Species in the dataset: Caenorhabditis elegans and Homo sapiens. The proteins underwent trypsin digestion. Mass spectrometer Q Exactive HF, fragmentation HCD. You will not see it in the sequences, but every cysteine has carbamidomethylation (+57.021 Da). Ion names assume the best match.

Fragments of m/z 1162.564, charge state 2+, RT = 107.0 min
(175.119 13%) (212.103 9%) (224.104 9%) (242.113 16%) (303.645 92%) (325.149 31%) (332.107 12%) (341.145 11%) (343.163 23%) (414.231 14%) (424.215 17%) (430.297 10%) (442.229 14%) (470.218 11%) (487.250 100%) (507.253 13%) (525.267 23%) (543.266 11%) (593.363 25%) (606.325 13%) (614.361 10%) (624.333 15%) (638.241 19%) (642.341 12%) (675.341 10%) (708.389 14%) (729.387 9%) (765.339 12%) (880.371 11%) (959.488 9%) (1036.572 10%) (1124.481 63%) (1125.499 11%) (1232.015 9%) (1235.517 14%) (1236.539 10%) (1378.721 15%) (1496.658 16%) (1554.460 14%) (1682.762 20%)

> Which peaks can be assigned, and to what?
int(PN) 212.103, b3-H2O 224.104, b3 242.113, b4-H2O 325.149, int(PNE) 341.145, b4 343.163, a5 414.231, b5-H2O 424.215, b5 442.229, y4-NH3 470.218, y4 487.250, b6-H2O 525.267, b7-H2O 624.333, int(PFDYD) 638.241, b7 642.341, b8 729.387, y6 765.339, y7 880.371, b10 959.488, y9 1124.481, y10-NH3 1235.517, y12 1496.658, y14 1682.762

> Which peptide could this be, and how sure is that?
PGSTVTVSVMLQPFDYDPNEK - near certain